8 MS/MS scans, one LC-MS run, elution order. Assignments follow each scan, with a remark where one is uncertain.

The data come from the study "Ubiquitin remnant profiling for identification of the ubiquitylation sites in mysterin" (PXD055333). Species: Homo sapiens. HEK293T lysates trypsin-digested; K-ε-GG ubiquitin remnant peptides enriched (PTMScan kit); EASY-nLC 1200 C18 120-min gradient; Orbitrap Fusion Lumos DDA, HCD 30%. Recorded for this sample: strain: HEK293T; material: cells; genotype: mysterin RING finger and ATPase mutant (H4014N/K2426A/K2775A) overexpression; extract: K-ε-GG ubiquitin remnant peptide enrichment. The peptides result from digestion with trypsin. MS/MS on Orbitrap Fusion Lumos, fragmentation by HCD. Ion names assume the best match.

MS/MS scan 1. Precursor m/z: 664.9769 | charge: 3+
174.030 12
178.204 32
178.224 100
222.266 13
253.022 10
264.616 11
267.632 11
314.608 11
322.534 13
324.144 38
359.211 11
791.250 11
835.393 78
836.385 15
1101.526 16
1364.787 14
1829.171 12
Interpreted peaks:
| m/z | ion |
|---|---|
| 1101.526 | y9 |
| 835.393 | y13++ |
| 324.144 | b2 |
| 836.385 | b13-H2O++ |
What it could be:
- WHPDK(+114.04)NPENKEEAER | 0.55
- WHPDKNPENK(+114.04)EEAER | 0.05

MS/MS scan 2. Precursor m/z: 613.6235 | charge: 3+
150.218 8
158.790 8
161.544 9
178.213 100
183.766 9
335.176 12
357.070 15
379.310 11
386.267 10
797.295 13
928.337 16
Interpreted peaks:
| m/z | ion |
|---|---|
| 797.295 | y6 |
| 928.337 | y7 |
What it could be:
- KAVEQLK(+114.04)MEAC(+57.02)M(+15.99)DR | 0.30
- K(+114.04)AVEQLKMEAC(+57.02)M(+15.99)DR | 0.30

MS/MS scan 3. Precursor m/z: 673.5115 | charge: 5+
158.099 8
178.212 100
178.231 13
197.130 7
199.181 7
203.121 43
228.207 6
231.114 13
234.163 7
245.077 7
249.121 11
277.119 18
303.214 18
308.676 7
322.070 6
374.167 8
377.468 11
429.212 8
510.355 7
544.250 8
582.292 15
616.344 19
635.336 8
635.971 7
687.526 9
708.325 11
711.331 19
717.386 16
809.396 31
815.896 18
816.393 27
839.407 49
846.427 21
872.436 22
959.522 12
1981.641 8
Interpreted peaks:
| m/z | ion |
|---|---|
| 303.214 | y2 |
| 616.344 | y5 |
| 308.676 | y5++ |
| 717.386 | y6 |
| 846.427 | y7 |
| 959.522 | y8 |
| 711.331 | y12++ |
| 809.396 | y14++ |
| 839.407 | y21+++ |
| 872.436 | y22+++ |
| 231.114 | b2 |
| 203.121 | a2 |
| 197.130 | internal-PV |
| 245.077 | internal-DE |
What it could be:
- MVDENC(+57.02)VGFDHTVK(+114.04)PVSDMELETPTDKR | 0.90
Molecular formula: C140H223N39O51S3
Precursor mass error: -0.2 ppm
Bond coverage: 10 of 27
From protein: Multifunctional protein CAD (CAD, P27708)
Species: Homo sapiens

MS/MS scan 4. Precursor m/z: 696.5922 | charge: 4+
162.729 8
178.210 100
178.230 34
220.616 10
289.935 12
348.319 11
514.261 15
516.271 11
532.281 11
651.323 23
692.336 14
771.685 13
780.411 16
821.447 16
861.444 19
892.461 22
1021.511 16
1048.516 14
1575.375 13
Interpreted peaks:
| m/z | ion |
|---|---|
| 514.261 | y4 |
| 651.323 | y5 |
| 821.447 | y7 |
| 892.461 | y8 |
| 1021.511 | y9 |
| 692.336 | precursor-NH3++++ |
What it could be:
- LK(+114.04)TEGNEQMKVENFEAAVHFYGK | 0.30
- LKTEGNEQMK(+114.04)VENFEAAVHFYGK | 0.30

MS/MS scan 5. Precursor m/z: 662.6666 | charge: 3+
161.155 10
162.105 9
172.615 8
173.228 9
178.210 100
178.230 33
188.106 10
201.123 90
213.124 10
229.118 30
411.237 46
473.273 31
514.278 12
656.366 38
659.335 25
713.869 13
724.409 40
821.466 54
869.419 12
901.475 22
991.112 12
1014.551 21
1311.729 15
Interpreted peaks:
| m/z | ion |
|---|---|
| 473.273 | y5 |
| 659.335 | y7 |
| 901.475 | y8 |
| 1014.551 | y9 |
| 1311.729 | y12 |
| 656.366 | y12++ |
| 229.118 | b2 |
| 201.123 | a2 |
What it could be:
- DIEAMDPSILK(+114.04)GEPATGK | 0.90
Molecular formula: C84H140N22O31S
Precursor mass error: +0.2 ppm
Bond coverage: 6 of 17
From protein: Vesicle-fusing ATPase (NSF, P46459)
Species: Homo sapiens

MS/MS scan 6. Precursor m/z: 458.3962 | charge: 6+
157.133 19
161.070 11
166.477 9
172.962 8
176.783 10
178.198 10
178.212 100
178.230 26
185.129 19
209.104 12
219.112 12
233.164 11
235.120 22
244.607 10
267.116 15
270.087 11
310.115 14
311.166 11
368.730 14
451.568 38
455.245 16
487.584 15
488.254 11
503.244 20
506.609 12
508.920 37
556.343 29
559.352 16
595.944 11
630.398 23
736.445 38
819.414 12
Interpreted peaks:
| m/z | ion |
|---|---|
| 736.445 | y5 |
| 368.730 | y5++ |
| 451.568 | y10+++ |
| 508.920 | y12+++ |
| 819.414 | y13++ |
| 185.129 | b2 |
| 157.133 | a2 |
| 310.115 | internal-GDH |
What it could be:
- LAYMPHTFFIGDHANM(+15.99)FPHLK(+114.04)K | 0.45
- LAYMPHTFFIGDHANM(+15.99)FPHLKK(+114.04) | 0.10

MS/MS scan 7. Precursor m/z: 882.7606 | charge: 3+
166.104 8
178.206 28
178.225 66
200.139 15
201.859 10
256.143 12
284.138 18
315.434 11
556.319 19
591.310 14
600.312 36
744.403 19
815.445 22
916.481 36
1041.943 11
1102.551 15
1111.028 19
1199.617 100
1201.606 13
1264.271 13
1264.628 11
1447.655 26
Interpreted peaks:
| m/z | ion |
|---|---|
| 556.319 | y6 |
| 744.403 | y8 |
| 815.445 | y9 |
| 916.481 | y10 |
| 1102.551 | y11 |
| 1199.617 | y12 |
| 600.312 | y12++ |
| 1447.655 | b11 |
| 591.310 | y12-H2O++ |
| 256.143 | internal-PW-CO |
| 284.138 | internal-PW |
What it could be:
- EESLEK(+114.04)EPEYVPWTATSGPGGIR | 0.90
Molecular formula: C116H176N30O41
Precursor mass error: -0.4 ppm
Bond coverage: 6 of 22
From protein: Nuclear pore complex protein Nup133 (NUP133, Q8WUM0)
Species: Homo sapiens

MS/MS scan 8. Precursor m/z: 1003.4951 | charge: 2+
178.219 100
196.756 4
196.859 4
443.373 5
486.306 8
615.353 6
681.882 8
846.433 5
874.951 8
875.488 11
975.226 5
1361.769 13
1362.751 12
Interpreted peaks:
| m/z | ion |
|---|---|
| 486.306 | y4 |
| 615.353 | y5 |
| 875.488 | y7 |
| 1361.769 | y10 |
What it could be:
- (-17.03)-QFPC(+57.02)EPFK(+114.04)FLEPTLR | 0.90
Molecular formula: C94H136N22O25S
Precursor mass error: -0.6 ppm
Bond coverage: 4 of 14
From protein: Aspartate--tRNA ligase, cytoplasmic (DARS1, P14868)
Species: Homo sapiens